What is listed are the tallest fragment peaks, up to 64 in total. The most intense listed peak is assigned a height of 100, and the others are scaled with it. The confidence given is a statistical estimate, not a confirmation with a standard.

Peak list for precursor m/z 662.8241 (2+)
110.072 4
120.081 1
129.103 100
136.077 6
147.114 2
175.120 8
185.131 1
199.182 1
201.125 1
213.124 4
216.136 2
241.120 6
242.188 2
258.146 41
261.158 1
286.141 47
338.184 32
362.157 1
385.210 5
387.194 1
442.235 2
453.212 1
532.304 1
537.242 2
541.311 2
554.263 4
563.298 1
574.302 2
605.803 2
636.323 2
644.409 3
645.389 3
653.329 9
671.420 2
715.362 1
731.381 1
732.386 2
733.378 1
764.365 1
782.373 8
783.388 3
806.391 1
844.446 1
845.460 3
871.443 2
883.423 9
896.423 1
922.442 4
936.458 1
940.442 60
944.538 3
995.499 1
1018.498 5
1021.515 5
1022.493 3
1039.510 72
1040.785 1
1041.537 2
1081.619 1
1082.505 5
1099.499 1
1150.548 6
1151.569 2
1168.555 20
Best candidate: [Carbamidomethyl]-VEVGTEVTDYR
Match confidence: 80%
Neutral mass: 1323.634 Da
Peak labels: a1 129.103, immonium Y 136.077, y1 175.120, int VT 201.125, a2 258.146, b2 286.141, y2 338.184, b3 385.210, b4 442.235, y3 453.212, y4 554.263, y5 653.329, y6-18 764.365, y6 782.373, y7 883.423, y8 940.442, y9-17 1022.493, y9 1039.510, y10 1168.555

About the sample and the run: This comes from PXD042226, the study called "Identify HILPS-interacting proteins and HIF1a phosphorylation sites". The sample was taken from Homo sapiens. Digestion enzyme: trypsin. The measurements used Q Exactive as the mass spectrometer and HCD for fragmentation.